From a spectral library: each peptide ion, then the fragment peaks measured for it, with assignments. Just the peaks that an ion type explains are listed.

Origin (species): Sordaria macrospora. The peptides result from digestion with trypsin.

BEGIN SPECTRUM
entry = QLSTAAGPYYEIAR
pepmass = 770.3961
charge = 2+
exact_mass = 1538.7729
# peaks
968.484 / 100 y8
1298.639 / 91 y12
1039.522 / 88 y9
911.462 / 45 y7
1110.558 / 44 y10
214.155 / 35 a2
1211.606 / 29 y11
761.388 / 21 precursor-H2O^2
242.150 / 16 b2
224.139 / 13 b2-H2O
175.119 / 9 y1
225.123 / 9 b2-NH3
651.346 / 8 y5
311.171 / 7 b3-H2O
329.183 / 6 b3
185.128 / 6 int(IA)
359.240 / 5 y3
157.134 / 5 int(IA-CO)
312.154 / 5 b3-NH3
246.157 / 5 y2
413.203 / 5 b4-NH3
412.220 / 4 b4-H2O
554.294 / 4 b6-H2O
483.255 / 4 b5-H2O
242.113 / 4 int(STA-H2O)
814.409 / 4 y6
136.075 / 4 imm(Y)
488.283 / 4 y4
129.066 / 4 int(AG)
143.082 / 3 int(AA)
951.455 / 3 y8-NH3
456.239 / 3 y7^2
200.103 / 3 int(AAG)
155.081 / 3 int(GP)
260.124 / 2 int(STA)
331.160 / 2 int(STAA)
END SPECTRUM
Confidence: secure